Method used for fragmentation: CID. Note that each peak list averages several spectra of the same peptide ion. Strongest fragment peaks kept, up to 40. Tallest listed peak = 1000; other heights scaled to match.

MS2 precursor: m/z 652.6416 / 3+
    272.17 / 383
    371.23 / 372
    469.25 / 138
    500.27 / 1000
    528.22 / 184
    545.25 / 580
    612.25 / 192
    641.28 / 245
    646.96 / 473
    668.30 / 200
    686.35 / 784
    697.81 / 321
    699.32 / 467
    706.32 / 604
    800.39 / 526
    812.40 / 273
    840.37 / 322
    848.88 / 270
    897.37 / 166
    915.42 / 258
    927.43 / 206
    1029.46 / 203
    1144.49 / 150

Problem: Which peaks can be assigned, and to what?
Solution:
y2 272.17
y3 371.23
y4 500.27
y5 686.35
y6 800.39
y7 915.42
y8 1029.46
y9 1144.49
y12^2+ 706.32
y15^2+ 848.88
b5 545.25
b7 699.32
b8 812.40
b9 927.43
y12-NH3^2+ 697.81
y15-NH3^2+ 840.37
b5-NH3 528.22
p-NH3^3+ 646.96
int PGLDND 612.25

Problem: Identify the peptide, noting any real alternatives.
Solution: KMPGMPGLDNDNWEVPR
Confidence: confident, 99%

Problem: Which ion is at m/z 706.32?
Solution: m/z 706.32 is y12^2+: the last 12 residues (PGLDNDNWEVPR), charge 2+.

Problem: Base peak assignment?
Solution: The identity of the m/z 500.27 peak is y4: the last 4 residues (EVPR), charge 1+.

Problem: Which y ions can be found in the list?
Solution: y2, y3, y4, y5, y6, y7, y8, y9, y12 and y15.